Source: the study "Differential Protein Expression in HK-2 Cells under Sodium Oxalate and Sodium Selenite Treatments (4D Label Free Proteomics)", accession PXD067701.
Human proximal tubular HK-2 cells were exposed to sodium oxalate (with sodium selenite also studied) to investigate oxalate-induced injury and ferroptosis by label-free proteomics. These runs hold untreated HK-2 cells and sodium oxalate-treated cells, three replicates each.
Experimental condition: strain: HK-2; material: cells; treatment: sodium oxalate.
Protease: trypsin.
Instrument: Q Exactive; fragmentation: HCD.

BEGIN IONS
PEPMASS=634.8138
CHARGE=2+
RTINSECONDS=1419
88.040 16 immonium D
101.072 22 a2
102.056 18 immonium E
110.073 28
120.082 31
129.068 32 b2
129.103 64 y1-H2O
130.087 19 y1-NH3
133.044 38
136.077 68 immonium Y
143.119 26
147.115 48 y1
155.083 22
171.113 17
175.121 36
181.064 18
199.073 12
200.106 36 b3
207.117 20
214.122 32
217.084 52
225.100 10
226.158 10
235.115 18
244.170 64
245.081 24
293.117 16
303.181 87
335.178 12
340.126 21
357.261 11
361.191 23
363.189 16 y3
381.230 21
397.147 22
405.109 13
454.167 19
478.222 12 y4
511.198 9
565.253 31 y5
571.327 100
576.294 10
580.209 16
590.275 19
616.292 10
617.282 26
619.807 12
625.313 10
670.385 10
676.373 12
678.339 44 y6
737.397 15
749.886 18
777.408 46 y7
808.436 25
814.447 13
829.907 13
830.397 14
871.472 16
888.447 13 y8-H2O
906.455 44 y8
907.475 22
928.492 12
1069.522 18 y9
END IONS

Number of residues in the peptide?
The peptide is 12 residues long.

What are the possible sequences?
GAAYEVLSDSEK
ID confidence: 99%
Runners-up: none found

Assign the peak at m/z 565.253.
The peak at m/z 565.253 is assigned to y5, which represents the last 5 residues (SDSEK), charge 1+.